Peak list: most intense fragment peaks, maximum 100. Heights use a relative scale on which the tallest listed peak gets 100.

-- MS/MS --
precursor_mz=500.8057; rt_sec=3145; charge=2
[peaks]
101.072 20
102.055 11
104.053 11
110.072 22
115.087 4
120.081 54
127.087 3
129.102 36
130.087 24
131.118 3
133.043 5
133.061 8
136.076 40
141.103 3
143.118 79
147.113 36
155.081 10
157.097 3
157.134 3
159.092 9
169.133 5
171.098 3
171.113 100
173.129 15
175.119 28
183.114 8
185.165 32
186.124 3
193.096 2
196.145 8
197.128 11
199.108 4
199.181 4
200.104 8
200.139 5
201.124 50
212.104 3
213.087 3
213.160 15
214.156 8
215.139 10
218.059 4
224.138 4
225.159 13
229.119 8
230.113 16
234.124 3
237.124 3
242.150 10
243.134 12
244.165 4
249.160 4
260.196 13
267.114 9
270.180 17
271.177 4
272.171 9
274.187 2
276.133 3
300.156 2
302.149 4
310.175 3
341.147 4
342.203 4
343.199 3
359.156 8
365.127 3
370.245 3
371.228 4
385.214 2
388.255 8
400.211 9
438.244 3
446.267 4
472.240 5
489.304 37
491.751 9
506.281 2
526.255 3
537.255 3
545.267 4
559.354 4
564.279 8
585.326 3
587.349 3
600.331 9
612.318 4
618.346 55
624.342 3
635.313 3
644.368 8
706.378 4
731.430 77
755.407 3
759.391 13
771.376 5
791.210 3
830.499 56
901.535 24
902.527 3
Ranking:
  VAVLETQLK: confident
Modifications: none
Chemical formula: C45H81N11O14
Monoisotopic mass: 999.5964 Da
Cleavages seen: 8 of 8
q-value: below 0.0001
Source protein: KN motif and ankyrin repeat domain-containing protein 2 (KANK2, Q63ZY3)
Neutral mass: 999.597 Da
Explained peaks: 101.072 Q immonium, 102.055 E immonium, 129.102 y1-H2O, 130.087 y1-NH3, 143.118 a2, 147.113 y1, 171.113 b2, 185.165 VL-CO internal, 212.104 TQ-H2O internal, 213.160 VL internal, 214.156 QL-CO internal, 215.139 LE-CO internal, 230.113 TQ internal, 242.150 QL internal, 243.134 LE internal, 260.196 y2, 270.180 b3, 341.147 ETQ-H2O internal, 342.203 VLE internal, 343.199 TQL internal, 359.156 ETQ internal, 370.245 y3-H2O, 371.228 y3-NH3, 388.255 y3, 472.240 LETQ internal, 489.304 y4, 600.331 y5-H2O, 618.346 y5, 731.430 y6, 830.499 y7, 901.535 y8

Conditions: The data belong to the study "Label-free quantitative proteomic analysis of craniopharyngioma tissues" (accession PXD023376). Species sampled: Homo sapiens. Recorded for this sample: material: tumor tissue; clinical group: papillary craniopharyngioma. enzyme=trypsin. Fragmentation by HCD; spectra measured on Q Exactive Plus.